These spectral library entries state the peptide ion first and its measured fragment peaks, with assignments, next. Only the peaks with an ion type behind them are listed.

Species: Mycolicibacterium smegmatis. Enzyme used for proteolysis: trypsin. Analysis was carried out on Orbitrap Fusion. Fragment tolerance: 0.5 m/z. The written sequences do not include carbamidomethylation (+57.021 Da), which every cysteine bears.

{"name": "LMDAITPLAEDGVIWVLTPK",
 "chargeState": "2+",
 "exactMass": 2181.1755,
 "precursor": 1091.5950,
 "mz_array": [147.16, 217.16, 244.21, 345.23, 360.20, 413.23, 431.22, 516.34, 526.37, 557.30, 724.37, 743.42, 1326.70, 1327.66],
 "intensity_array": [39, 36, 50, 37, 98, 42, 100, 33, 34, 35, 50, 46, 44, 46],
 "annotation": ["y(1)", "a(2)", "y(2)", "y(3)", "b(3)", "b(4)-18", "b(4)", "a(5)", "b(5)-18", "y(5)", "b(7)-18", "y(6)", "b(13)", "y(12)"]}
Assignment confidence: 0.99

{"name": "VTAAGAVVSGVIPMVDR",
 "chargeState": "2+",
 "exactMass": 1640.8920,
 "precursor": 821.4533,
 "mz_array": [173.11, 175.12, 183.08, 201.15, 244.07, 254.11, 343.21, 372.25, 443.31, 453.25, 471.33, 570.33, 617.36, 618.37, 730.43, 886.53, 887.47, 973.55, 974.57, 1072.64, 1073.64, 1171.66, 1172.64, 1299.81],
 "intensity_array": [33, 62, 43, 47, 24, 46, 19, 35, 27, 35, 55, 35, 63, 25, 27, 55, 33, 100, 54, 93, 62, 35, 32, 19],
 "annotation": ["a(2)", "y(1)", "b(2)-18", "b(2)", "a(3)", "b(3)-18", "b(4)", "a(5) or y(3)-17", "a(6)", "b(6)-18", "b(6)", "b(7)", "y(5)", "y(5) iso1", "y(6)", "y(8)", "y(8) iso1", "y(9)", "y(9) iso1", "y(10)", "y(10) iso1", "y(11)", "y(11) iso1", "y(13)"]}
Assignment confidence: 0.99

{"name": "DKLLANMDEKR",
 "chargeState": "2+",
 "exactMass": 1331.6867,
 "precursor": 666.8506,
 "mz_array": [175.15, 226.18, 244.18, 303.23, 357.23, 432.29, 453.25, 470.30, 489.04, 547.37, 609.33, 658.18, 678.30, 792.42, 863.35, 864.51, 976.58, 977.52, 1089.67, 1090.67],
 "intensity_array": [33, 39, 28, 28, 46, 25, 14, 12, 14, 10, 11, 15, 15, 32, 99, 30, 100, 26, 46, 14],
 "annotation": ["y(1)", "b(2)-18", "b(2)", "y(2)", "b(3)", "y(3)", "b(4)-17", "b(4)", "y(8)^2", "y(4)", "y(10)^2", "parent-18^2", "y(5)", "y(6)", "y(7)", "y(7) iso1", "y(8)", "y(8) iso1", "y(9)", "y(9) iso1"]}
Assignment confidence: 0.99